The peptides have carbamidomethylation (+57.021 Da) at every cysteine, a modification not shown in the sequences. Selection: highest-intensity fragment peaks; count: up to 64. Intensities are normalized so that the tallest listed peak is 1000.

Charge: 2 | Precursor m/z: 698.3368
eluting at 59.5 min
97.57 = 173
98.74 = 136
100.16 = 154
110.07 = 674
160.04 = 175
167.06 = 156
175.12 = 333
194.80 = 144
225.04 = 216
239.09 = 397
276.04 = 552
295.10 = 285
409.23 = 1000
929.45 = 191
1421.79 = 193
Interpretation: TDLHYELDPHR
Confidence: 90%
Modified residues: none
Molecular formula: C61H90N18O20
Matched intensity: 46%
Source protein: Uncharacterized protein (CHLRE_06g303850v5, A0A2K3DR53)
Residues: 266-276
Order not fixed by the main ion series: T1-H4, Y5-D8, P9-H10
Fragment assignments: y1 at 175.12, y3 at 409.23, y7 at 929.45, imm. H at 110.07

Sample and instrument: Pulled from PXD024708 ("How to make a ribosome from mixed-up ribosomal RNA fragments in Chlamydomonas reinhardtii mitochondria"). In terms of species, the sample is from Chlamydomonas reinhardtii. Proteins were cut into peptides with trypsin. These spectra were measured on Q Exactive.